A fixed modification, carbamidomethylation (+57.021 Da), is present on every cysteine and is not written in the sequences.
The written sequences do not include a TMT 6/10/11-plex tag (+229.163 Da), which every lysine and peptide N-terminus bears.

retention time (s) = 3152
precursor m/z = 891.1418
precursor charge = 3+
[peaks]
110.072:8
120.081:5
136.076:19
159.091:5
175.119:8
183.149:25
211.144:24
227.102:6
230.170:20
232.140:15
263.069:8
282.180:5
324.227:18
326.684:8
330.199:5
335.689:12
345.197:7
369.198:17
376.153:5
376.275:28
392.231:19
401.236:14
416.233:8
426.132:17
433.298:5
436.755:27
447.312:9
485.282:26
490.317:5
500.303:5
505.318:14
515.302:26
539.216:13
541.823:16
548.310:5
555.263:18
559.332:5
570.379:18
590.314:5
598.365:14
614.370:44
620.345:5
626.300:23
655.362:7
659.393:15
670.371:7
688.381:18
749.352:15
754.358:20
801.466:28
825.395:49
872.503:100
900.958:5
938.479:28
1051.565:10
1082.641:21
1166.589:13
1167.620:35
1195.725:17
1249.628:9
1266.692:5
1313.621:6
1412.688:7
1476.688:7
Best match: AAQSTLAPILYM[Oxidation]DLLAQAGEHGR
Certainty: 0.99
Modified residues: oxidation on M12; Chemical formula: C114[13C]4H192N31[15N]O36S; Calculated monoisotopic mass: 2670.4002 Da; Mass error: +1.3 ppm; Bonds covered: 17 of 22; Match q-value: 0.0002; Taxon: Oceanidesulfovibrio marinus; Neutral mass: 2670.404 Da
Fragment ions:
imm. H: 110.072
imm. Y: 136.076
y1: 175.119
int. PI-CO: 183.149
int. PI: 211.144
whole tag: 230.170
y2: 232.140
int. M[Oxidation]D: 263.069
int. LAP: 282.180
int. PIL: 324.227
y3: 369.198
int. M[Oxidation]DL: 376.153
int. YM[Oxidation]D: 426.132
b3: 500.303
int. LYM[Oxidation]D: 539.216
y5: 555.263
y6: 626.300
b5-H2O: 670.371
b5: 688.381
int. PILYM[Oxidation]D: 749.352
y7: 754.358
b6: 801.466
y8: 825.395
b7: 872.503
y9: 938.479
y10: 1051.565
b9: 1082.641
y11: 1166.589
b10: 1195.725
y12-CH4SO: 1249.628
y12: 1313.621
y13-CH4SO: 1412.688
y13: 1476.688
Looks chimeric with: DAVVPFGFVDEK, 2+, precursor 891.00. Ions: y1 376.275, b2 416.233, y2 505.318, b3 515.302, b4 614.370, y3 620.345, y8 1167.620, y9 1266.692

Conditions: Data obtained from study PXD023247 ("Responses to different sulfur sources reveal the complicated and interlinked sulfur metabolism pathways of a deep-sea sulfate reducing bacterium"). The sample originates from Oceanidesulfovibrio marinus. Sample conditions: run type: fraction series; strain: CS1; material: cells. The peptides result from digestion with trypsin. Tandem mass spectra were obtained on Q Exactive Plus by means of HCD fragmentation.